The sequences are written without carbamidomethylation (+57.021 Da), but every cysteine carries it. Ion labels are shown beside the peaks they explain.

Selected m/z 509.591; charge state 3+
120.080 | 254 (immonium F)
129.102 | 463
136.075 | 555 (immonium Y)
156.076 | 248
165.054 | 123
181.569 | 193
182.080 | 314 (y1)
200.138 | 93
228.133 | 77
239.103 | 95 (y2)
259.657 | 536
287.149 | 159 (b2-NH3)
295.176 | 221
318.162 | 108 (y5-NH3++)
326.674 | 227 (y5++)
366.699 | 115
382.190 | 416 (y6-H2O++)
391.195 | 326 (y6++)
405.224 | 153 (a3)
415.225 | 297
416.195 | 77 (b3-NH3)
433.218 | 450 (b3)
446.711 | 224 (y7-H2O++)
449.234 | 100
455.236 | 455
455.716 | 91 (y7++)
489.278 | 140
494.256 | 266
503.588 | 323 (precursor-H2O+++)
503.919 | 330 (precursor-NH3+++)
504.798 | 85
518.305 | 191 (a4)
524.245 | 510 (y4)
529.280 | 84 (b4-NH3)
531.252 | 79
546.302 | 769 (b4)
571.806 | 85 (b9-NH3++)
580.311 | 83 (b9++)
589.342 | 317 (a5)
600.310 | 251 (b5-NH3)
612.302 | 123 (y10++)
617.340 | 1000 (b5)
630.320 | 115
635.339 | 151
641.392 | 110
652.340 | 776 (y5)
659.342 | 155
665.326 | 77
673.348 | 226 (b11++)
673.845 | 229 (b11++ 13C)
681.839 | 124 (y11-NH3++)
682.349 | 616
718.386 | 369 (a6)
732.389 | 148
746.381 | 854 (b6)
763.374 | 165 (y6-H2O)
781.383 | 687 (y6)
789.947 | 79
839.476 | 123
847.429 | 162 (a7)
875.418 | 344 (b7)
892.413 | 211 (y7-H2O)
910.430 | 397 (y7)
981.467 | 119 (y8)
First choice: FRELAEEKREGY
How sure: firm, 99%
Modified residues: none
Monoisotopic mass: 1525.7525 Da
Matched intensity: 71%
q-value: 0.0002
Protein match: Ferritin light chain (FTL, P02792)
Residues: 52-63
Measured neutral mass: 1525.751 Da
Order taken from the database: F1-R2

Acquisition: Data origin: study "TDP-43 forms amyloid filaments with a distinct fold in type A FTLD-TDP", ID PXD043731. Organism: Homo sapiens. Proteins were proteolysed with chymotrypsin. The peptide ions were fragmented by HCD; the mass spectrometer was Orbitrap Eclipse.